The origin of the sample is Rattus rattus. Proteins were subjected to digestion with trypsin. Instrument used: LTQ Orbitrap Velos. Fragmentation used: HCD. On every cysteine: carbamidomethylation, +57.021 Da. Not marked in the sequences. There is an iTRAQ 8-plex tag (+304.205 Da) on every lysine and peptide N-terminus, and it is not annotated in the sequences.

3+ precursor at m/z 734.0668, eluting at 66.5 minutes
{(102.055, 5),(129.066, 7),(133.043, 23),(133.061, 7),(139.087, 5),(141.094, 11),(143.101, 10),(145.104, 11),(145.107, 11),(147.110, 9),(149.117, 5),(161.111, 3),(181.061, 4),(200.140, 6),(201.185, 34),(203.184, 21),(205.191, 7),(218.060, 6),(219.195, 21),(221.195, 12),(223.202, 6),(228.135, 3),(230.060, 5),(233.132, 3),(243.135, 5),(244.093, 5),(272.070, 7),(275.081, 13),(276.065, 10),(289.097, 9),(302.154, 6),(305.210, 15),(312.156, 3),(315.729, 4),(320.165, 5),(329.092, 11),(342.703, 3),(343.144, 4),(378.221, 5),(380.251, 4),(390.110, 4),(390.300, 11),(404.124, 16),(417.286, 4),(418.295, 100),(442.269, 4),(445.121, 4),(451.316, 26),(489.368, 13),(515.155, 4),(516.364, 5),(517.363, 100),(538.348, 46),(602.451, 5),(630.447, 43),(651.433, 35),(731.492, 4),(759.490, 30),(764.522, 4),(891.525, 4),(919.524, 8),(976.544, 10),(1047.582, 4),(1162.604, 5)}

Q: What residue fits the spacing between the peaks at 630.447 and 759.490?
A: A difference of 129.043 is observed; it matches glutamate (E), residue mass 129.043.

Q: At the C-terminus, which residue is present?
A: K, that is, lysine.

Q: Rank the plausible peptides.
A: LVIECGADCNILSK (high, 99%)

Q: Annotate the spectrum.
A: 451.316 [y_1], 538.348 [y_2], 651.433 [y_3], 764.522 [y_4], 418.295 [b_1], 517.363 [b_2], 630.447 [b_3], 759.490 [b_4], 919.524 [b_5], 976.544 [b_6], 1047.582 [b_7], 1162.604 [b_8], 390.300 [a_1], 489.368 [a_2], 602.451 [a_3], 731.492 [a_4], 891.525 [a_5], 129.066 [int(GA)], 200.140 [int(NI-CO)], 218.060 [int(CG)], 228.135 [int(NI)], 243.135 [int(IE)], 244.093 [int(GAD)], 275.081 [int(CN)], 276.065 [int(DC)], 289.097 [int(CGA)], 390.110 [int(DCN)], 404.124 [int(CGAD)], 102.055 [Imm-E], 133.043 [Imm-C(cam)], 305.210 [whole tag]

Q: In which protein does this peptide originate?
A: M-phase phosphoprotein 8 (Mphosph8, G3V8T1, Rattus norvegicus), residues 676 to 689.

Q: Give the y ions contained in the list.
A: y1, y2, y3 and y4.